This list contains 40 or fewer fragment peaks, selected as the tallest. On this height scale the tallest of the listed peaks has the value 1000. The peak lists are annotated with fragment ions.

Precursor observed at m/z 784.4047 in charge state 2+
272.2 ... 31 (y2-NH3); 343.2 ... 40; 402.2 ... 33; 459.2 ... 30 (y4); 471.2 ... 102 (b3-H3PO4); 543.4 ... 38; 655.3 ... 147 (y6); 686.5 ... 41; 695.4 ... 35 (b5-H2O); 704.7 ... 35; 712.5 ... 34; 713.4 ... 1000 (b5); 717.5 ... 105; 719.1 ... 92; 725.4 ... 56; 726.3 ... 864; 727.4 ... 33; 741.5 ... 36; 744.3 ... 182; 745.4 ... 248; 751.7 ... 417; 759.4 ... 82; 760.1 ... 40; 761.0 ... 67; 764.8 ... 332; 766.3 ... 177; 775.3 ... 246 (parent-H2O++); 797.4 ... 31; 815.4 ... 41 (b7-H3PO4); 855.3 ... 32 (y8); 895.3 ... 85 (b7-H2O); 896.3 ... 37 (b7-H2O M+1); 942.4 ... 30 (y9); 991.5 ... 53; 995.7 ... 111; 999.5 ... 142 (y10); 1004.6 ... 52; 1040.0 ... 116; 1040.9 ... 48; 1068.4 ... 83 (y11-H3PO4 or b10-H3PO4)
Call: [TMT6plex]-ATS[Phospho]GSSLPVGINR, 0.70 or [TMT6plex]-AT[Phospho]SGSSLPVGINR, 0.25
The fragments leave the site open.
From protein: Rap guanine nucleotide exchange factor 1 (RAPGEF1, Q13905) | Residues: 309-321 | Measured neutral mass: 1566.795 Da

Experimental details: The sample was sourced from Homo sapiens. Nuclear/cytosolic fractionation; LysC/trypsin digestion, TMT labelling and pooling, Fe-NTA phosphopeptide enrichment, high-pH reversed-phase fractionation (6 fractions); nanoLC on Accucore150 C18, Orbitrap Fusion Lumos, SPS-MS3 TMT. Sample details: strain: HEK293T; material: cells; extract: phosphopeptide enrichment (Fe-NTA); fraction: 5. The digest was prepared with trypsin. MS2 spectra: CID, acquired on Orbitrap Fusion Lumos. Expect fragment mass errors of up to 0.5 m/z.